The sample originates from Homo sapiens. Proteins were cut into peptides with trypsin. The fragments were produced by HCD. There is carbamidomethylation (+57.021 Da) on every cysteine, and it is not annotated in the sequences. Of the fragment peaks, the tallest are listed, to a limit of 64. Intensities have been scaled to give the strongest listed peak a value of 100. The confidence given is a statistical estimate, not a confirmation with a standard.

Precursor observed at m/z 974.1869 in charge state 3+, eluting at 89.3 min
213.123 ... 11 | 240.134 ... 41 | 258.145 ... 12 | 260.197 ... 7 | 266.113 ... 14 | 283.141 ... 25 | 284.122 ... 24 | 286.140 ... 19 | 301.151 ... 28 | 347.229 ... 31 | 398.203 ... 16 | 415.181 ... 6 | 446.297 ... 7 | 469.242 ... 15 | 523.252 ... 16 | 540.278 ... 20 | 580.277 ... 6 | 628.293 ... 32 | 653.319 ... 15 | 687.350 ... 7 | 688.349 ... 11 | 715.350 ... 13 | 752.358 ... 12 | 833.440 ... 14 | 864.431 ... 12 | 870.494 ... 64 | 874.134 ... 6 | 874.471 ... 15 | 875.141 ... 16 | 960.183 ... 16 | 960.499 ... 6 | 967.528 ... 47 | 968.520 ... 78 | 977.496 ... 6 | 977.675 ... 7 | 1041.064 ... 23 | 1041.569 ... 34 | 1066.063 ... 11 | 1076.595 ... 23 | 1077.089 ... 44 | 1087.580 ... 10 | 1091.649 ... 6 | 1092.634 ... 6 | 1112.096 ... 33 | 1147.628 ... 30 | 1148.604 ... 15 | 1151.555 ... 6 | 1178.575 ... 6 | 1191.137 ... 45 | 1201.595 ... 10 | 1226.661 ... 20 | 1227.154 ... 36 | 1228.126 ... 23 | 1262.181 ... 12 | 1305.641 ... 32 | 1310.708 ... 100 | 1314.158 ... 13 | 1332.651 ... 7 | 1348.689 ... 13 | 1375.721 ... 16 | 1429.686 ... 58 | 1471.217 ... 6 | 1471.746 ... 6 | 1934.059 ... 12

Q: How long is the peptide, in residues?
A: Peptide length = 27 residues.

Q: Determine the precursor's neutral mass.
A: 2919.539 Da, the result of (m/z minus 1.00728) times 3.

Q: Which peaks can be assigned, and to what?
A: 260.197: y2 +IK, 347.229: y3 +S, 446.297: y4 +V, 1091.649: y10, 1934.059: y17, 967.528: y17++, 1041.064: y18++ +F, 1076.595: y19++ +A, 1112.096: y20++ +A, 1147.628: y21++ +A, 1191.137: y22++ +S, 1226.661: y23++ +A, 1262.181: y24++ +A, 1310.708: y25++ +P, 874.134: y25+++, 301.151: b2 +(carb)-KE, 398.203: b3 +P, 469.242: b4 +A, 540.278: b5 +A, 283.141: b2-H2O, 284.122: b2-NH3, 523.252: b5-NH3, 752.358: b8-NH3, 968.520: precursor-NH3+++, 240.134: int. PAA, 874.471: y25+++ isotope, 1041.569: y18++ isotope, 1077.089: y19++ isotope, 1227.154: y23++ isotope

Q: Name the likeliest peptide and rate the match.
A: (carb)-KEPAASAAAFPSQRTSWGFLQSLVSIK
Posterior probability: 0.98